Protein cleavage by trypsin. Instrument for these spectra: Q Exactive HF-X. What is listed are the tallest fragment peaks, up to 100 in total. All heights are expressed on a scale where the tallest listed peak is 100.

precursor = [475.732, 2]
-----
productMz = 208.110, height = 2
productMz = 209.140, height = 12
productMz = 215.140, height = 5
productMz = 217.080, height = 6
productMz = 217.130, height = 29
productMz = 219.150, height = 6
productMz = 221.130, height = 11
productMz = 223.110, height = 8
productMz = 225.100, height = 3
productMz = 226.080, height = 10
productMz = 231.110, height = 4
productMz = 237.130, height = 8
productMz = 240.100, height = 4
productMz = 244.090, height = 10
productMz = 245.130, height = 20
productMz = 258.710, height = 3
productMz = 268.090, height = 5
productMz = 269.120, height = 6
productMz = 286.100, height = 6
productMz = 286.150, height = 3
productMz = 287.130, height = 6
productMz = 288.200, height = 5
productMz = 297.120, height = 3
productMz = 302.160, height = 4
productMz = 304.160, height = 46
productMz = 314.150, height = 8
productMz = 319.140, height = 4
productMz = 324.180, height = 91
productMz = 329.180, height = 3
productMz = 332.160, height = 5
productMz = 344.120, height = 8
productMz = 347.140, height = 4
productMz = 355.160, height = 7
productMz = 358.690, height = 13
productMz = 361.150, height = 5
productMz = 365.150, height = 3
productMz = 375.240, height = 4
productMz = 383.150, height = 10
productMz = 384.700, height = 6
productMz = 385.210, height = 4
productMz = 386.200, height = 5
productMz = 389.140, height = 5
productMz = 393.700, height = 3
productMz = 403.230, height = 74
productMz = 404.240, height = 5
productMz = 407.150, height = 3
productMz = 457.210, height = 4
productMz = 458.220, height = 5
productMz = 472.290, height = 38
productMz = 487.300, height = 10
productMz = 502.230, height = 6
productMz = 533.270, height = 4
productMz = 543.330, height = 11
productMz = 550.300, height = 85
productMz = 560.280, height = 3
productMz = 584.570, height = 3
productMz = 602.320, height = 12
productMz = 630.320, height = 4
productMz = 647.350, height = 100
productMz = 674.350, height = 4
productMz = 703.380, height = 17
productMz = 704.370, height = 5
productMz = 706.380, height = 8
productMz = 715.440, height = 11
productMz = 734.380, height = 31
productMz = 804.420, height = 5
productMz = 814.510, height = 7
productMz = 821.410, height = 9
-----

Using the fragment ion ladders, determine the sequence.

Precursor: m/z 475.732; charge: 2+; neutral mass: 949.449 Da.

y series | from C-terminus | start H2O + H+ (19.018):
y2 304.160: +285.142 = a gap, perhaps E + R, or V + W
y3 403.230: +99.070 = V
y4 550.300: +147.070 = F
y5 647.350: +97.050 = P
y6 734.380: +87.030 = S
y7 821.410: +87.030 = S
From the end of the y ladder to the whole peptide (MH+): 129.05 = E

Partial sequence: ESSPFV{285.142}.

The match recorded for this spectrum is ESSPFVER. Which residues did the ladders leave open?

Gap 285.142 -> ER (285.144)
The peptide's calculated mass is 949.451 Da.

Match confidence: 0.99
Ion assignments: y(2)+ at 304.160, y(3)+ at 403.230, y(4)+ at 550.300, y(5)+ at 647.350, y(5)++ at 324.180, y(6)+ at 734.380, y(7)+ at 821.410, b(2)+ at 217.080, y(2)-H2O+ at 286.150, y(2)-NH3+ at 287.130, y(3)-NH3+ at 386.200, y(4)-NH3+ at 533.270, y(5)-NH3+ at 630.320, y(6)-H2O++ at 358.690, b(3)-H2O+ at 286.100, b(4)-H2O+ at 383.150, internal PF at 245.130, internal SPF-H2O at 314.150, internal SPF at 332.160